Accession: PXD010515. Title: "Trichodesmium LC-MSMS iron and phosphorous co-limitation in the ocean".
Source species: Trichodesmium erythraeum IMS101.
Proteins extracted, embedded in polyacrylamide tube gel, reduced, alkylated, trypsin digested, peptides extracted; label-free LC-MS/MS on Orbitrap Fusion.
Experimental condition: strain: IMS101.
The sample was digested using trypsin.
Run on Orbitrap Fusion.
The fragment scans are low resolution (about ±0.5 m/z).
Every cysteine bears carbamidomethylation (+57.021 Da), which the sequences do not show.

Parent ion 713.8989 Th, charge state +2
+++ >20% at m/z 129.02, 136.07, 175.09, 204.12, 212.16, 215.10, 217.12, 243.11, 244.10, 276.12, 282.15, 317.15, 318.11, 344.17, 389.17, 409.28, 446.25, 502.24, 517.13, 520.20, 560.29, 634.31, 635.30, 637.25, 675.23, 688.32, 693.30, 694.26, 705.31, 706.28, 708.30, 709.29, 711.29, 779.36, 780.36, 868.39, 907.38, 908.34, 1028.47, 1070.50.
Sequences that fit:
1. VSIVGGGPSGVELAGK (prob. 60%)
Measured neutral mass: 1425.783 Da
Fragment matches: y1-H2O at 129.02, y2 at 204.12, b3-H2O at 282.15, y5 at 517.13, prec-H2O^2 at 705.31, y12 at 1028.47